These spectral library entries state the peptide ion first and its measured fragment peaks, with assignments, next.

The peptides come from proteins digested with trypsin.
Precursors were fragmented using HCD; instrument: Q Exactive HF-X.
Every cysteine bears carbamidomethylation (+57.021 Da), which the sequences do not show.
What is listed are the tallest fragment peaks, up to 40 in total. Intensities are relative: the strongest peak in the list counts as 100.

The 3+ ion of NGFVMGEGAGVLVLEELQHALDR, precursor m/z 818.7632
<pre>
120.0826 (57) <Imm-F>
144.0787 (5) <a2>
172.0739 (27) <b2>
175.1214 (9) <y1>
219.1519 (5) <int(FV-CO)>
247.1472 (4) <int(FV)>
260.1065 (5)
274.1213 (3)
290.1496 (4) <y2>
291.1491 (9) <a3>
301.1335 (5) <b3-H2O>
302.1170 (9) <b3-NH3>
304.1700 (3) <int(GFV)>
319.1442 (100) <b3>
401.1875 (6) <b4-NH3>
403.2356 (5) <y3>
418.2149 (18) <b4>
453.2153 (3)
471.2257 (4)
474.2728 (9) <y4>
602.2673 (5)
611.3331 (11) <y5>
715.3494 (3)
718.4119 (5) <y12(2+)>
739.3939 (7) <y6>
796.4504 (9) <y14(2+)>
814.4249 (4)
852.4800 (7) <y7>
860.4843 (17) <y16(2+)>
925.0058 (4) <y17(2+)>
953.5189 (29) <y18(2+)>
981.5253 (9) <y8>
1010.5327 (4) <y19-NH3(2+)>
1019.0388 (32) <y19(2+)>
1068.5734 (16) <y20(2+)>
1110.5671 (15) <y9>
1223.6538 (25) <y10>
1322.7236 (15) <y11>
1435.8076 (15) <y12>
1591.8915 (3) <y14>
</pre>
Conf.: 99%

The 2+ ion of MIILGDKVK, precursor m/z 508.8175
<pre>
102.0568 (12)
104.0546 (14) <Imm-M>
113.0727 (13)
129.1041 (22) <y1-H2O>
130.0882 (11) <y1-NH3>
142.1244 (15)
147.1149 (20) <y1>
161.0763 (10)
172.1179 (21)
173.1310 (22)
183.1154 (20)
187.1465 (39)
189.0718 (16)
197.1313 (15)
199.1831 (21)
201.1260 (30)
215.1418 (21)
217.1398 (100) <a2>
227.1786 (11)
245.1351 (50) <b2>
258.1479 (11)
302.1600 (19)
358.2207 (13) <b3>
388.2607 (14)
417.2506 (15)
489.2953 (16)
502.2683 (30)
530.3369 (14)
546.3312 (35) <y5>
588.3774 (13)
601.3383 (31)
645.3802 (30)
659.4163 (40) <y6>
673.4330 (25)
714.4232 (20)
772.5031 (54) <y7>
787.4412 (13)
802.4771 (36)
815.5099 (11)
903.5258 (18)
</pre>
Conf.: 99%